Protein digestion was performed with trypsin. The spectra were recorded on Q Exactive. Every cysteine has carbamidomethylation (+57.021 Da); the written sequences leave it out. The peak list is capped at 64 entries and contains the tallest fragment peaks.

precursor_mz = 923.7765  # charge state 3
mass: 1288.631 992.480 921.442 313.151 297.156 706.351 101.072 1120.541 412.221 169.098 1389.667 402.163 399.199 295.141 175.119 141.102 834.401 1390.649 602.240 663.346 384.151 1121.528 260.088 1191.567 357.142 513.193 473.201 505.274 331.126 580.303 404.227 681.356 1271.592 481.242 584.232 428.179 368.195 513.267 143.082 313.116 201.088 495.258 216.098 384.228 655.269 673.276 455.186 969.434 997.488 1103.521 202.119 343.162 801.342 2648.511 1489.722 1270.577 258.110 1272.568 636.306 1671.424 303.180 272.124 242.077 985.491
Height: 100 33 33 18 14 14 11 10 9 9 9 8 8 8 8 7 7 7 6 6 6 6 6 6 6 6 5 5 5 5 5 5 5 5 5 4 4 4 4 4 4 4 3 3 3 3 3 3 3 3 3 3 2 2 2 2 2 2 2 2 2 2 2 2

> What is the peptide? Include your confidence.
GSDAAAEAQPAPSQVTPAQASQSNTTQR
Estimated confidence: 0.99

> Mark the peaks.
y1 175.119 | y2 303.180 | y3 404.227 | y4 505.274 | y6 706.351 | y7 834.401 | y8 921.442 | y9 992.480 | y10 1120.541 | y11 1191.567 | y12 1288.631 | y13 1389.667 | b3 260.088 | b4 331.126 | b5 402.163 | b6 473.201 | b7 602.240 | b8 673.276 | b9 801.342 | b11 969.434 | y10-NH3 1103.521 | y12-NH3 1271.592 | y12-NH3^2+ 636.306 | b3-H2O 242.077 | b4-H2O 313.116 | b5-H2O 384.151 | b6-H2O 455.186 | b7-H2O 584.232 | b8-H2O 655.269 | int. PA-CO 141.102 | int. AA 143.082 | int. PA 169.098 | int. AE 201.088 | int. SQ 216.098 | int. DAA 258.110 | int. AAE 272.124 | int. PSQ-H2O 295.141 | int. AQP 297.156 | int. PSQ 313.151 | int. AAAE 343.162 | int. AQPA 368.195 | int. PSQV 412.221 | int. PAPSQ 481.242 | int. PSQVT 513.267 | imm Q 101.072